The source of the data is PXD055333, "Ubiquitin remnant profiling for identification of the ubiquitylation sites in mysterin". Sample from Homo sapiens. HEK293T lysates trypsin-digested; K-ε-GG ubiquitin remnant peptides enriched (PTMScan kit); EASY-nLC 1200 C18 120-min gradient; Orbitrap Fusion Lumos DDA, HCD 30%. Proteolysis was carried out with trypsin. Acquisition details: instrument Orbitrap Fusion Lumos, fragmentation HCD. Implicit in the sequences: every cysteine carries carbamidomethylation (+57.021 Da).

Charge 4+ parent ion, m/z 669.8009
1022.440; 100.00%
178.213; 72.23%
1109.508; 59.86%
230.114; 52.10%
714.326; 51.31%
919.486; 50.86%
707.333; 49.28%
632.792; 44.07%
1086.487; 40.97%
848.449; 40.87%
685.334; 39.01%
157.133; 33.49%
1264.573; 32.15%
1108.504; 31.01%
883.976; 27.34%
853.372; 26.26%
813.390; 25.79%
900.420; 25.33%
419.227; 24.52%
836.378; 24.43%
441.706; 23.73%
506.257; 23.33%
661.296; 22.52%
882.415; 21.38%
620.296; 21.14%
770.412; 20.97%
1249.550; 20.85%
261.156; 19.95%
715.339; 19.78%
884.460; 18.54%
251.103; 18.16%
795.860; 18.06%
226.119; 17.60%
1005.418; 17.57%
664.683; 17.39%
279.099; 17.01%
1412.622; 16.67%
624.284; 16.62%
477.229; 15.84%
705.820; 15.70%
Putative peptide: AIAHYEQSADYYK(+114.04)GEESNSSANK
Conf.: 0.99
Other contenders: n/a
Modifications: a diglycine remnant of ubiquitin on K13
Chemical formula: C113H166N32O44
Theoretical neutral mass: 2675.1736 Da
Explained intensity: 63%
Stretches of unproven order: A1-E6, G14-E15, S20-A21, N22-K23
Assigned peaks: a2+ 157.133 | int(DY-CO) 251.103 | y2+ 261.156 | int(DY) 279.099 | y4+ 419.227 | b8-H2O++ 441.706 | b9-H2O++ 477.229 | y5+ 506.257 | y6+ 620.296 | y11-NH3++ 624.284 | y11++ 632.792 | b6+ 685.334 | y12-NH3++ 705.820 | y7+ 707.333 | y12++ 714.326 | y13++ 795.860 | b7+ 813.390 | y8+ 836.378 | y14++ 853.372 | b8-H2O+ 882.415 | b8+ 900.420 | y10-NH3+ 1005.418 | y10+ 1022.440 | b10+ 1086.487 | b11+ 1249.550 | y11+ 1264.573 | b12+ 1412.622